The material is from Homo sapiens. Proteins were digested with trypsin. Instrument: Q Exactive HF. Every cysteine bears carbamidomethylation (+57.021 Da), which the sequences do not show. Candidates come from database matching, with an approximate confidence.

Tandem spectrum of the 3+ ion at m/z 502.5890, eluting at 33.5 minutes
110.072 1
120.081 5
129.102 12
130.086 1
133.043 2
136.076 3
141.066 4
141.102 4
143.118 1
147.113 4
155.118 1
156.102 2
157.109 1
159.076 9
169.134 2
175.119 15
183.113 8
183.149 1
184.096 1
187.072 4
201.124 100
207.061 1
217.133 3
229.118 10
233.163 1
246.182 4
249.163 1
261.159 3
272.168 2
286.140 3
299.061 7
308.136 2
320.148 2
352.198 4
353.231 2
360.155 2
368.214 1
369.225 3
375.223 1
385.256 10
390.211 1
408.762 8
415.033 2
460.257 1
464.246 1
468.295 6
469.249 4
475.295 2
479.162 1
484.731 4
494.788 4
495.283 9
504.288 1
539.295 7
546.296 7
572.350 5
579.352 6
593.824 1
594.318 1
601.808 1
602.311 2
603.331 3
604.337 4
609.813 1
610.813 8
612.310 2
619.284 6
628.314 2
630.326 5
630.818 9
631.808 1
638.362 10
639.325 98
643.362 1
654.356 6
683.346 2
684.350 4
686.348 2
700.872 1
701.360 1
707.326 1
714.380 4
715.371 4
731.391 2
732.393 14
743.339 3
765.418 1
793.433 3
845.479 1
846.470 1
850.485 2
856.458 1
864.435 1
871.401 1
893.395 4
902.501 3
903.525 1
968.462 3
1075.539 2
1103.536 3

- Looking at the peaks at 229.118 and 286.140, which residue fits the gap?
  Gap: 57.022 | Match: glycine (G) | Residue mass: 57.021

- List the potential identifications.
    DLGQ(deam)CDRFKPIR | 98%

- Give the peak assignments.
  201.12 a2, 639.33 y10++, 175.12 y1, 385.26 y3, 229.12 b2, 630.82 y10-NH3++, 159.08 GQ(deam)-CO internal, 408.76 y6++, 610.81 y9++, 546.30 y8++, 630.33 y10-H2O++, 120.08 imm F, 187.07 GQ(deam) internal, 286.14 b3, 133.04 imm C(cam), 602.31 y9-H2O++ isotope, 601.81 y9-H2O++, 464.25 y11+++, 157.11 y1-H2O